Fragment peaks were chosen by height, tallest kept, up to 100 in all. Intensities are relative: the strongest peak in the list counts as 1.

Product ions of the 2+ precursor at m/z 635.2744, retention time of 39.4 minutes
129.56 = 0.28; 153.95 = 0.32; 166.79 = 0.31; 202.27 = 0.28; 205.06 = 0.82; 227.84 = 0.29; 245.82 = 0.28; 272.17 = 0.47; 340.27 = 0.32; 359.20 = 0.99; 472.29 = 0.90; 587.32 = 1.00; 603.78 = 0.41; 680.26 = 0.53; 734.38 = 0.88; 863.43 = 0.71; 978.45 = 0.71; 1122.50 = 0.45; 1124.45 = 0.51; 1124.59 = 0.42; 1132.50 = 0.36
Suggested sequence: M[Oxidation]GSDEFDISPR
Confidence: 99%
Modified residues: oxidation on M1
Calculated mass: 1268.5343 Da
Precursor mass error: -0.1 ppm
Measured neutral mass: 1268.534 Da
Order taken from the database: P10-R11
Fragment matches: 272.17 = y2, 359.20 = y3, 472.29 = y4, 587.32 = y5, 734.38 = y6, 863.43 = y7, 978.45 = y8, 1122.50 = y10, 205.06 = b2

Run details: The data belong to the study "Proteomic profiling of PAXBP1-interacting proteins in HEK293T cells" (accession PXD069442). This sample is of Homo sapiens origin. Sample details: strain: HEK293T; material: cells; extract: in-gel tryptic digest of gel slices. For digestion, trypsin was used. Data were collected with HCD fragmentation on Orbitrap Fusion.